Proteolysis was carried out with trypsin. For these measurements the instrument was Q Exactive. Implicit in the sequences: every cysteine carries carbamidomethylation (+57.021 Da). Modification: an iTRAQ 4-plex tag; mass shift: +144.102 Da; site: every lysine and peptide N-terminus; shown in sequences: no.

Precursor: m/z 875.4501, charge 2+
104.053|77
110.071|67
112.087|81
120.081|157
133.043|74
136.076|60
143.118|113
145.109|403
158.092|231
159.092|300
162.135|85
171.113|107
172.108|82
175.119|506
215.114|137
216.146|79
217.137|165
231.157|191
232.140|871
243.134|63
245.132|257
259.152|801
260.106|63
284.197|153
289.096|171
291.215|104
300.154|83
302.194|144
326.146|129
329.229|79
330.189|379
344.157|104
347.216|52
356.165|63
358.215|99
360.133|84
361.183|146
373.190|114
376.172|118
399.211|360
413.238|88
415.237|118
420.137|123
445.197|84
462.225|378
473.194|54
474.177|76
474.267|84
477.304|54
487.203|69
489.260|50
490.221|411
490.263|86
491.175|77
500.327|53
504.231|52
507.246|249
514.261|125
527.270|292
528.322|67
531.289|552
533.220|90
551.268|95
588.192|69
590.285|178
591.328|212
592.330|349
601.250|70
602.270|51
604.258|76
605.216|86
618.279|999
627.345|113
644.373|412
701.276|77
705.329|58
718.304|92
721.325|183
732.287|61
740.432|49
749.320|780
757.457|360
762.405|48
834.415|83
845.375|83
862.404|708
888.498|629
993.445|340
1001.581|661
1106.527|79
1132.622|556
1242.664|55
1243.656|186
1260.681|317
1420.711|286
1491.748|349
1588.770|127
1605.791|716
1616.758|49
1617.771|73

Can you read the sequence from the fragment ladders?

Charge 2+ and m/z 875.4501 put the neutral mass of the precursor at 1748.886 Da.

Starting from water plus a proton (19.018), the y series reads from the C-terminus:
y1 175.119: +156.101 = R
y2 232.140: +57.021 = G
y3 361.183: +129.043 = E
y4 474.267: +113.084 = L/I
y5 531.289: +57.022 = G
y6 644.373: +113.084 = L/I
y7 757.457: +113.084 = L/I
y8 888.498: +131.041 = M
y9 1001.581: +113.083 = L/I
y10 1132.622: +131.041 = M
y11 1260.681: +128.059 = Q
y12 1420.711: +160.030 = C(+57.02)
y13 1491.748: +71.037 = A
Last y ion to MH+: 258.14 = N with the terminal +144.10

b series read N-terminus first; origin at a proton (1.007):
b1 259.152: +258.145 = N with the terminal +144.10
b2 330.189: +71.037 = A
b3 490.221: +160.032 = C(+57.02)
b4 618.279: +128.058 = Q
b5 749.320: +131.041 = M
b6 862.404: +113.084 = L/I
b7 993.445: +131.041 = M
b8 1106.527: +113.082 = L/I

The matched peptide is NACQMLMILGLEGR, calculated mass 1748.886 Da. The mass differences alone cannot distinguish L from I.

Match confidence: very high
Fragment annotation: 104.053 -> immonium M; 112.087 -> immonium R-NH3; 133.043 -> immonium C(cam); 143.118 -> internal LG-CO; 145.109 -> whole tag; 158.092 -> y1-NH3; 171.113 -> internal LG; 175.119 -> y1; 215.114 -> y2-NH3; 217.137 -> internal ML-CO; 231.157 -> a1; 232.140 -> y2; 243.134 -> internal LE; 245.132 -> internal ML; 259.152 -> b1; 260.106 -> internal QM; 284.197 -> internal ILG; 289.096 -> internal CQ; 300.154 -> internal GLE; 302.194 -> a2; 330.189 -> b2; 344.157 -> y3-NH3; 358.215 -> internal LMI; 360.133 -> internal ACQ; 361.183 -> y3; 373.190 -> internal QML; 376.172 -> internal MLM; 413.238 -> internal LGLE; 415.237 -> internal MILG; 420.137 -> internal CQM; 462.225 -> a3; 473.194 -> b3-NH3; 474.267 -> y4; 489.260 -> internal MLMI; 490.221 -> b3; 491.175 -> internal ACQM; 504.231 -> internal QMLM; 514.261 -> y5-NH3; 531.289 -> y5; 533.220 -> internal CQML; 590.285 -> a4; 601.250 -> b4-NH3; 618.279 -> b4; 627.345 -> y6-NH3; 644.373 -> y6; 721.325 -> a5; 732.287 -> b5-NH3; 740.432 -> y7-NH3; 749.320 -> b5; 757.457 -> y7; 845.375 -> b6-NH3; 862.404 -> b6; 888.498 -> y8; 993.445 -> b7; 1001.581 -> y9; 1106.527 -> b8; 1132.622 -> y10; 1242.664 -> y11-H2O; 1243.656 -> y11-NH3; 1260.681 -> y11; 1420.711 -> y12; 1491.748 -> y13